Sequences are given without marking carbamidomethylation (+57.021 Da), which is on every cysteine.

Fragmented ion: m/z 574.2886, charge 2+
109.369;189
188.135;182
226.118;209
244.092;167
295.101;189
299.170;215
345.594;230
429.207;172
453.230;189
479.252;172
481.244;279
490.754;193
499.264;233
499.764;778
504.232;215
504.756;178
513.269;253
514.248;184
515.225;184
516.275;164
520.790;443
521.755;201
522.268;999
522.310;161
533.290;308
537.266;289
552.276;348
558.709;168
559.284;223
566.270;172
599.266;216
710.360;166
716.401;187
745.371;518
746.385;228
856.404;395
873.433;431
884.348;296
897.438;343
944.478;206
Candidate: no confident match

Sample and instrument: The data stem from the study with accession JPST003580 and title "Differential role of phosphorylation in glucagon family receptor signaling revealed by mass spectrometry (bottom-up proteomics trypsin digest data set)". Species: Homo sapiens. Experimental condition: strain: FreeStyle 293-F; material: cells; treatment: glucagon (1-29); dose: 1 µM; time: 10 min. Digestion: trypsin.